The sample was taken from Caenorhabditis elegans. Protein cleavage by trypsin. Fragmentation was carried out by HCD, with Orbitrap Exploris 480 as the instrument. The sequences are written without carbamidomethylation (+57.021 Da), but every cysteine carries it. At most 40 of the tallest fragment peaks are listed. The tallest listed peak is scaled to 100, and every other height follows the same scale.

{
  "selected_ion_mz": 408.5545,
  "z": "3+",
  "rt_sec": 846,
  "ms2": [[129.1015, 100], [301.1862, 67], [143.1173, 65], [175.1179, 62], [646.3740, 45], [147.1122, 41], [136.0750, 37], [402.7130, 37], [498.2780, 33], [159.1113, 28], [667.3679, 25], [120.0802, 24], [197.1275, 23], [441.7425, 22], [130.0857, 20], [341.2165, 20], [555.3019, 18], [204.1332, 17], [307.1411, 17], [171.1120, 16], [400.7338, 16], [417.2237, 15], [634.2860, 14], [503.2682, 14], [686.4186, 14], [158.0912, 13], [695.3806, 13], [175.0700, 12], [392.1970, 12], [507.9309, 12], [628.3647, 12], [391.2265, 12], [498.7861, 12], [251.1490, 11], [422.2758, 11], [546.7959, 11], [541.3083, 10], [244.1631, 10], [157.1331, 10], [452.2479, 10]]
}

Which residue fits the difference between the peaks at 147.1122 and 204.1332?
With a residue mass of 57.0215, glycine (G) matches the gap of 57.0210.

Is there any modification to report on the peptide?
No.

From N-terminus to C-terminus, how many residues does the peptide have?
The peptide has 11 residues.

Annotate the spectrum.
y1-H2O at 129.1015, y1-NH3 at 130.0857, y1 at 147.1122, y2 at 204.1332, y3 at 301.1862, y8^2+ at 441.7425, b4 at 498.2780, y10-NH3^2+ at 546.7959, y10^2+ at 555.3019

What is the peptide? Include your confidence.
NNIRPDVNPGK - 99%

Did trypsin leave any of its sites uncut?
No, none.

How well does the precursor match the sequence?
Theoretical m/z = 408.5546, thus error = -0.1 ppm.